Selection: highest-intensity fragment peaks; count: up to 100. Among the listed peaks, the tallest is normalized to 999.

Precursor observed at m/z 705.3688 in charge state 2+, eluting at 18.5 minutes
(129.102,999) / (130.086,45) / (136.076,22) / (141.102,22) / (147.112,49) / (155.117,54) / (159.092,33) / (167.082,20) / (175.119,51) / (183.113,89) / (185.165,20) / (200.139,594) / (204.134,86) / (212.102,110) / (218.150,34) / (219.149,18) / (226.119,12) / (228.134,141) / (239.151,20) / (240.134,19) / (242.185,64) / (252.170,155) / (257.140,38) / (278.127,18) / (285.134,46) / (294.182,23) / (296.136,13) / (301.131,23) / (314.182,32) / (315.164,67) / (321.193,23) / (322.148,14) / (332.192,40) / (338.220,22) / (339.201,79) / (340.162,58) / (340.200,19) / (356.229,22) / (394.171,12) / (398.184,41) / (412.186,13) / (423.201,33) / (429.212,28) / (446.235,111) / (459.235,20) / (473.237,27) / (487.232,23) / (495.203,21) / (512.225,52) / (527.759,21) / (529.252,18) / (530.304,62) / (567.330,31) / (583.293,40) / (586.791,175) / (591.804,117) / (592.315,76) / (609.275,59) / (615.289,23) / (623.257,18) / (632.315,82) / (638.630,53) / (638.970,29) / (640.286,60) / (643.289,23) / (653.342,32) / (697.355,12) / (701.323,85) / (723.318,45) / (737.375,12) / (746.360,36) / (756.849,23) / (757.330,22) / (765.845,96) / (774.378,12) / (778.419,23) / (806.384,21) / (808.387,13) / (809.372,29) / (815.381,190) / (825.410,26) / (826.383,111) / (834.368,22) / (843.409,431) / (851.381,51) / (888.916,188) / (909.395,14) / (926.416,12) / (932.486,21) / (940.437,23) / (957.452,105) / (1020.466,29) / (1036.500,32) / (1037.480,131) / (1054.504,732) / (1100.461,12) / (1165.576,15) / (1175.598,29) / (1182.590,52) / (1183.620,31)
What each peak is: 147.112 is y1; 204.134 is y2; 332.192 is y3; 446.235 is y4; 632.315 is y5; 746.360 is y6; 843.409 is y7; 957.452 is y8; 1054.504 is y9; 527.759 is y9^2; 1182.590 is y10; 591.804 is y10^2; 228.134 is b2; 356.229 is b3; 778.419 is b7; 129.102 is y1-H2O; 130.086 is y1-NH3; 314.182 is y3-H2O; 315.164 is y3-NH3; 429.212 is y4-NH3; 615.289 is y5-NH3; 826.383 is y7-NH3; 1037.480 is y9-NH3; 1165.576 is y10-NH3; 583.293 is y10-NH3^2; 338.220 is b3-H2O; 339.201 is b3-NH3; 200.139 is a2; 212.102 is internal-PN; 242.185 is internal-LK; 301.131 is internal-NW; 340.200 is internal-KPN; 398.184 is internal-PNW; 423.201 is internal-PNPN; 512.225 is internal-NPNW; 609.275 is internal-PNPNW; 640.286 is internal-PNWNQ; 723.318 is internal-PNPNWN; 159.092 is imm. W
Ranking: {"NLKPNPNWNQGK": "secure"}
Modified residues: none; Elemental formula: C62H96N20O18; Theoretical neutral mass: 1408.7211 Da; Mass error: +1.3 ppm; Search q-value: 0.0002; Protein: BCL-6 corepressor (BCOR, Q6W2J9); Location: 784-795; Organism: Homo sapiens; Precursor neutral mass: 1408.723 Da

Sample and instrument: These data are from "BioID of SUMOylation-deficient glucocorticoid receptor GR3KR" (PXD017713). Taxon: Homo sapiens. Recorded for this sample: strain: Flp-In 293 T-REx; material: cells; genotype: BirA*-GR3KR SUMOylation-deficient glucocorticoid receptor (K277,293,703R), tetracycline-inducible; treatment: dexamethasone; time: 6 h; extract: Strep-Tactin biotin pull-down. Digest: trypsin. For these measurements the instrument was LTQ Orbitrap Elite and fragmentation was done by HCD.